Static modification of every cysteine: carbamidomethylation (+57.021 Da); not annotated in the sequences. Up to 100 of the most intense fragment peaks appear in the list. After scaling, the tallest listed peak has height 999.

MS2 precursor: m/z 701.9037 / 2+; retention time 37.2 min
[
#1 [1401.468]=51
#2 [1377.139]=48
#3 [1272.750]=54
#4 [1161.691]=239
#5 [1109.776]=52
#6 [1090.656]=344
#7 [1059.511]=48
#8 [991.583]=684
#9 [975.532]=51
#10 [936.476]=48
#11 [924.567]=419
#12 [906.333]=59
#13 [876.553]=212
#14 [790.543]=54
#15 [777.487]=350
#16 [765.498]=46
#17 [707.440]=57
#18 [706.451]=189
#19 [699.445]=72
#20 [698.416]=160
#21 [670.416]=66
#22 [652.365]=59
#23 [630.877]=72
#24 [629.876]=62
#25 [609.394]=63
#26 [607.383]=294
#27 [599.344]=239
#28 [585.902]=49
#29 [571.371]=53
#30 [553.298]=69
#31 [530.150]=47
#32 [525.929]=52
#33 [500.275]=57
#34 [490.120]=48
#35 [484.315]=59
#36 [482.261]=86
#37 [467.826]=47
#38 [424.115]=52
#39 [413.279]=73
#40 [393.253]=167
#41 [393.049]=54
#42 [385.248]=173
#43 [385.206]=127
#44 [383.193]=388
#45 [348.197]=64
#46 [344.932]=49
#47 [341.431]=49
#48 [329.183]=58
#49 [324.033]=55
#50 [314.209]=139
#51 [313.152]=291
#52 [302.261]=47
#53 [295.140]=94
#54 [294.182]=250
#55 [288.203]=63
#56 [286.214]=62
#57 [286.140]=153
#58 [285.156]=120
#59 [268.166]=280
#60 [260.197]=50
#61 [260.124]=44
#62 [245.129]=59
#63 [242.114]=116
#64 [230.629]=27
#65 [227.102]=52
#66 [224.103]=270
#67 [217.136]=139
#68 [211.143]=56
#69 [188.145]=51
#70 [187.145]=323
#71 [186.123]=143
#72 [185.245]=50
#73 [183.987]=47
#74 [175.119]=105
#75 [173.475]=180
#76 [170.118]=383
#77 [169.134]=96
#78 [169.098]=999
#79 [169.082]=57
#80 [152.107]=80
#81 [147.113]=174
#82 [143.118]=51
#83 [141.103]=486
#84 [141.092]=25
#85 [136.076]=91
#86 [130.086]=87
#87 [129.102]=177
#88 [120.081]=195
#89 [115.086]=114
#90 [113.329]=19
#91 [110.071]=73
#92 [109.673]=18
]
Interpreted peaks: y1 147.113, y2 294.182, y3 393.253, y4 607.383, y5 706.451, y6 777.487, y7 876.553, y8 991.583, y9 1090.656, y10 1161.691, y11^2 629.876, b3 242.114, b4 313.152, y1-H2O 129.102, y1-NH3 130.086, b3-H2O 224.103, b4-H2O 295.140, a4 285.156, int(PAV) 268.166, int(AVD) 286.140, int(PAVD) 383.193, int(AVK(hib)) 385.248, int(VK(hib)V) 413.279, int(PAVDV) 482.261, int(VAVK(hib)) 484.315, int(PAVDVA) 553.298, imm. F 120.081
Peptide call: GSPAVDVAVK(hib)VFK [90%]
Modifications: hydroxyisobutyrylation on K10; Formula: C65H107N15O19; Cleavages seen: 11 of 12; Source protein: Transthyretin (Ttr, P07309); Taxon: Mus musculus; Observed mass: 1401.793 Da; Order not fixed by the main ion series: G1-S2

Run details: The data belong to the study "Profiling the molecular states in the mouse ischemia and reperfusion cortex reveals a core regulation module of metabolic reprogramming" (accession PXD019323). Organism of origin: Mus musculus. Protein digestion was performed with trypsin. The instrument was Q Exactive Plus, and the fragmentation method was HCD.